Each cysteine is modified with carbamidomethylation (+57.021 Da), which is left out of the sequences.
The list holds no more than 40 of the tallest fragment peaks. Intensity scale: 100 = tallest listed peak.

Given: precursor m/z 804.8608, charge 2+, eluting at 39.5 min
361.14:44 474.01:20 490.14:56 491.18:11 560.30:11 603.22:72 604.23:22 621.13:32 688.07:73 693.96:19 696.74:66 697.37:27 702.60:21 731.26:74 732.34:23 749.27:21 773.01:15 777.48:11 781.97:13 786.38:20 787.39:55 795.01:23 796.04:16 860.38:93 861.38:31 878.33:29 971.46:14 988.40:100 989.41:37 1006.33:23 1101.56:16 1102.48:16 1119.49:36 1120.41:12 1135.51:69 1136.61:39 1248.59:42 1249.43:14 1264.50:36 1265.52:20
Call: SEQEFQEQLES[Formyl]AR, highly likely, 85%
Monoisotopic mass: 1607.7063 Da
Intensity explained: 75%
Bonds covered: 9 of 12
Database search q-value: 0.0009
From protein: Methylcrotonoyl-CoA carboxylase subunit alpha, mitochondrial (MCCC1, Q96RQ3)
Residues the ladder does not order: S1-E2, S11-R13
Peak assignments: 988.40 (y8), 860.38 (y7), 731.26 (y6), 603.22 (y5), 1135.51 (y9), 696.74 (y11^2+), 490.14 (y4), 361.14 (y3), 1248.59 (b10), 1136.61 (y9 iso1), 989.41 (y8 iso1), 1264.50 (y10), 1119.49 (b9), 621.13 (b5), 861.38 (y7 iso1), 878.33 (b7), 1006.33 (b8), 732.34 (y6 iso1), 749.27 (b6), 474.01 (b4), 1265.52 (y10 iso1), 1102.48 (b9-NH3), 1249.43 (b10 iso1), 971.46 (y8-NH3), 1120.41 (b9 iso1), 491.18 (y4 iso1)

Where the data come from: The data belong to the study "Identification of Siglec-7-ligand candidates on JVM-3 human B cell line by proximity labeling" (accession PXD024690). Sample: Homo sapiens. Recorded for this sample: strain: JVM-3; material: cells; treatment: Siglec-7-Fc bait; extract: streptavidin pull-down of proximity-biotinylated proteins. The protein sample was treated with trypsin for digestion. Mass spectrometer: LTQ Orbitrap Elite. Fragmentation method: CID. Fragment masses are of low resolution, good to about 0.5 m/z.